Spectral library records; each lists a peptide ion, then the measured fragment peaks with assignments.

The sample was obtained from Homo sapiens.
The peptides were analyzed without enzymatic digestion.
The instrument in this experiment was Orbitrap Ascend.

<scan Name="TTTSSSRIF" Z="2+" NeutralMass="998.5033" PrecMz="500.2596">
<mzs>112.08 120.08 129.10 130.09 133.09 136.08 157.10 159.09 161.09 166.09 171.08 173.08 174.08 175.11 182.08 185.09 188.07 189.09 203.10 205.10 229.12 240.13 261.13 281.12 286.14 292.13 309.13 390.21 399.71 433.21 451.73 455.25 460.24 472.28 492.30 519.25 522.30 609.34 626.40 632.34 671.45 678.36 696.37 699.35 709.33 718.35 721.35 740.45 761.39 766.38 778.35 779.41 788.41 796.36 797.42 834.44 836.43 862.45 868.53 898.46 937.47 963.50 981.61 999.53</mzs>
<intensities>3 3 4 13 3 2 8 2 2 2 2 6 2 16 2 6 7 2 11 2 2 2 2 2 4 2 2 3 2 8 2 19 2 3 2 2 8 22 2 2 2 2 41 3 3 2 2 2 14 6 3 3 2 3 100 2 2 23 2 6 16 19 12 9</intensities>
<ann>"" "imm. F" "" "" "" "" "" "" "internal TS-CO" "y1" "internal TS-H2O" "" "" "a2" "" "b2-H2O" "" "internal TS" "b2" "" "" "" "" "" "b3-H2O" "" "" "y7-H2O²⁺" "" "" "" "" "" "" "" "" "y4" "y5" "" "" "" "y6-H2O" "y6" "" "" "" "b7" "" "" "" "" "y7-H2O" "" "" "y7" "b8" "" "" "" "y8" "" "" "" ""</ann>
</scan>
Match confidence: high, 99%

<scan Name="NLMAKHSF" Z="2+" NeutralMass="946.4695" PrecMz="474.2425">
<mzs>110.07 120.08 129.10 132.10 133.09 136.08 155.12 166.09 169.13 173.09 183.11 187.11 188.07 200.14 201.09 201.12 205.10 215.10 219.13 225.10 228.13 231.12 235.11 240.13 242.15 253.12 344.21 360.68 372.17 385.73 386.03 390.18 391.70 417.22 422.21 450.23 456.72 457.23 491.28 518.27 529.31 545.28 555.27 589.31 601.33 602.32 619.34 686.41 701.39 702.34 720.35 729.39 731.44 732.43 742.38 747.45 763.40 798.41 816.42 834.43 834.50 861.27 929.45 947.58</mzs>
<intensities>5 5 10 6 7 8 5 4 4 8 10 54 8 59 4 6 4 7 7 5 13 8 4 4 7 5 4 5 6 4 5 15 4 7 5 13 6 11 15 6 5 4 4 20 11 9 13 8 5 13 61 13 5 42 4 4 21 6 26 17 13 4 6 100</intensities>
<ann>"imm. H" "imm. F" "" "" "" "" "" "y1" "" "" "" "" "" "a2" "" "" "" "" "" "" "b2" "" "y2-H2O" "" "" "y2" "" "y6²⁺" "y3-H2O" "" "" "y3" "b7²⁺" "y7²⁺" "" "" "" "" "" "y4" "" "" "" "y5" "" "" "" "" "" "y6-H2O" "y6" "" "" "" "" "" "" "" "" "" "" "" "" ""</ann>
</scan>
Match confidence: high, 99%